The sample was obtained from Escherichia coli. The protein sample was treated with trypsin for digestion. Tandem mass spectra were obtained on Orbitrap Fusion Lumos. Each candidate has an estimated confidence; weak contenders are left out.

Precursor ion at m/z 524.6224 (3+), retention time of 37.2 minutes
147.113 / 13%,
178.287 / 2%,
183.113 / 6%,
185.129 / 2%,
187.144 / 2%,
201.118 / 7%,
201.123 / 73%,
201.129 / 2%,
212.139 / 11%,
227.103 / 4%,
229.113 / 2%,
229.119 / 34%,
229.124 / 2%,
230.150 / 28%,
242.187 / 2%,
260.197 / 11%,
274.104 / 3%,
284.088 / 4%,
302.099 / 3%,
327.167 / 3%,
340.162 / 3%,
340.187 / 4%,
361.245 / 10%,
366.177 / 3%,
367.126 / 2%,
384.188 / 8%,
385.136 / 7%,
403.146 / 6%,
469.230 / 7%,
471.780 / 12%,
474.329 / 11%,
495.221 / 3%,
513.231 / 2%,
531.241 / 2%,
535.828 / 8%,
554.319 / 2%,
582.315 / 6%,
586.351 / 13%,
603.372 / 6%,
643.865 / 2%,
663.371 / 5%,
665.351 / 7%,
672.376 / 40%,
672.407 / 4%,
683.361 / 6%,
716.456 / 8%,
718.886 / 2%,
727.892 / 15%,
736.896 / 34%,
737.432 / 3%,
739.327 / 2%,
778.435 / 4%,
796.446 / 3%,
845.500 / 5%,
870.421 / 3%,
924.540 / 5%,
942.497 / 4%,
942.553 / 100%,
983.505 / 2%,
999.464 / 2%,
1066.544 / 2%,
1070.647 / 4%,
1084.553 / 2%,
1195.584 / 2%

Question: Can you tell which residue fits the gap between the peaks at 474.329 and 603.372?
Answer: The two peaks differ by 129.043; this matches glutamate (E), residue mass 129.043.

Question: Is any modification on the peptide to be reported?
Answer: No, none to report.

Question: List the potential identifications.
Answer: VEGDTKPELELTLK (prob. 0.99)

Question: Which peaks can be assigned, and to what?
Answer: 942.553 = y8 | 201.123 = a2 | 672.376 = y12++ | 736.896 = y13++ | 229.119 = b2 | 230.150 = internal TK | 727.892 = y13-H2O++ | 586.351 = y10++ | 147.113 = y1 | 471.780 = y8++ | 474.329 = y4 | 212.139 = internal TK-H2O | 260.197 = y2 | 361.245 = y3 | 535.828 = y9++ | 716.456 = y6 | 469.230 = internal PELE | 683.361 = internal PELELT | 603.372 = y5 | 582.315 = internal PELEL | 403.146 = internal EGDT | 924.540 = y8-H2O | 663.371 = y12-H2O++ | 845.500 = y7 | 340.187 = internal PEL | 284.088 = internal EGD-H2O | 227.103 = internal PE | 1070.647 = y9 | 302.099 = internal EGD | 274.104 = internal GDT | 643.865 = y11++ | 242.187 = y2-H2O

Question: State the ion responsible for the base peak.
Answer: Ion: y8. m/z: 942.553. Corresponds to the last 8 residues (PELELTLK), charge 1+.

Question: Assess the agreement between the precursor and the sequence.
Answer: A theoretical m/z of 524.6224 puts the error at 0.0 ppm.